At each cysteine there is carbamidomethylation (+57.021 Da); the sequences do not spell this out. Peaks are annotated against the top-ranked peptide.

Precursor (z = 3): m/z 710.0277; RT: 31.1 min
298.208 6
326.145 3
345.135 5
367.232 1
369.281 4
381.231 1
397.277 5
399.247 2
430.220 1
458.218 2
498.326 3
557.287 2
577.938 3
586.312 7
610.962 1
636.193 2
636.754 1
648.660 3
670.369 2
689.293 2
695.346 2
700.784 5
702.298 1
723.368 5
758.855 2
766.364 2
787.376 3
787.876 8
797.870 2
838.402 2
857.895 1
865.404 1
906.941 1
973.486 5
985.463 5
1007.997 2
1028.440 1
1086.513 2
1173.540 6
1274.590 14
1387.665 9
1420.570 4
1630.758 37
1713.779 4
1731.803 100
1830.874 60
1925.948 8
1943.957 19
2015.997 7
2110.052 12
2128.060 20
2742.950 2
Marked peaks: y5 = 586.312 | y6 +H = 723.368 | y7 +D = 838.402 | y8 +F = 985.463 | y9 +T = 1086.513 | y10 +S = 1173.540 | y11 +T = 1274.590 | y12 +I = 1387.665 | y13^2 +E = 758.855 | y14^2 +G = 787.376 | y15 +G = 1630.758 | y16 +T = 1731.803 | y17 +V = 1830.874 | y17^3 = 610.962 | y18 +L = 1943.957 | y18^3 = 648.660 | y19^2 +A = 1007.997 | b3 +LAL = 298.208 | b4 +V = 397.277 | b5 +T = 498.326 | y16-18 = 1713.779 | y16-17^2 = 857.895 | y17-18^2 = 906.941 | y18-18 = 1925.948 | a4 = 369.281 | prec = 2128.060 | int. TGGE = 345.135
Suggested sequence: LALVTGGEITSTFDHPENVK
Posterior probability: 99%
Modified residues: none
Theoretical neutral mass: 2127.0848 Da
Precursor mass error: -11.0 ppm
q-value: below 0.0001
From protein: T-complex protein 1 subunit beta (PDIGIT_LOCUS14949, A0A9W4XRN8)
Organism: Periconia digitata
Order not fixed by the main ion series: P16-K20

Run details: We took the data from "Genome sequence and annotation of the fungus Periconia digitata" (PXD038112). The specimen is from Periconia digitata. Conditions of this sample: strain: Y3 (CNCM I-4278); material: mycelium. Proteolytic enzyme: trypsin. Instrument = timsTOF Pro.